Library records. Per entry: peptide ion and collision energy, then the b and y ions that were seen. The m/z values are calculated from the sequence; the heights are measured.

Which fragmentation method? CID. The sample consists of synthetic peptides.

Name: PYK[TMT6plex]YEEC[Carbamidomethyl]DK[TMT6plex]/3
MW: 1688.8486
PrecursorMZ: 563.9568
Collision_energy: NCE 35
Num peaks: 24
246.155 2 y2 2+
261.123 12 b2
309.694 55 b3 2+
326.170 7 y3 2+
376.276 58 y1
390.692 5 y4 2+
391.226 30 b4 2+
455.213 6 y5 2+
455.747 56 b5 2+
491.303 58 y2
520.269 63 b6 2+
536.745 14 y6 2+
600.284 19 b7 2+
618.381 49 b3
651.333 98 y3
657.797 33 b8 2+
715.374 85 y7 2+
780.376 100 y4
781.445 34 b4
796.905 38 y8 2+
909.419 22 y5
910.487 18 b5
1039.530 4 b6
1072.482 7 y6

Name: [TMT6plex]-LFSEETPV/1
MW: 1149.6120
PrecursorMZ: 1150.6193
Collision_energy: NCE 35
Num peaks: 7
343.254 2 b1
490.323 5 b2
577.355 4 b3
706.397 13 b4
835.440 40 b5
936.488 100 b6
1033.540 2 b7

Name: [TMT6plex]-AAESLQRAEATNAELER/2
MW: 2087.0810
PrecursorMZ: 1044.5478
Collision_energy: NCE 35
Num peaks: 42
301.207 2 b1
372.244 5 b2
417.246 20 y3
501.287 15 b3
528.804 5 b8 2+
546.288 3 y4
588.319 8 b4
593.325 5 b9 2+
617.325 6 y5
628.843 2 b10 2+
679.367 2 b11 2+
694.350 3 y12 2+
701.403 9 b5
731.368 6 y6
736.389 10 b12 2+
750.892 3 y13 2+
771.907 5 b13 2+
794.408 100 y14 2+
829.462 13 b6
832.416 8 y7
836.429 42 b14 2+
858.929 2 y15 2+
892.971 21 b15 2+
894.448 6 y16 2+
903.453 58 y8
957.492 72 b16 2+
985.563 22 b7
1032.496 5 y9
1056.600 5 b8
1103.533 23 y10
1185.642 47 b9
1256.680 7 b10
1259.634 2 y11
1357.727 5 b11
1387.692 2 y12
1471.770 7 b12
1500.776 2 y13
1542.807 7 b13
1587.808 8 y14
1671.850 40 b14
1784.934 5 b15
1913.977 55 b16

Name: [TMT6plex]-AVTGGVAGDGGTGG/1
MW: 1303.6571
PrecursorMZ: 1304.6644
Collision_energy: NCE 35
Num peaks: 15
400.276 5 b2
501.323 8 b3
558.345 9 b4
591.237 1 y8
615.366 25 b5
714.435 33 b6
785.472 27 b7
842.493 9 b8
905.396 2 y12
957.520 100 b9
1004.464 1 y13
1014.542 9 b10
1071.563 12 b11
1172.611 13 b12
1229.632 8 b13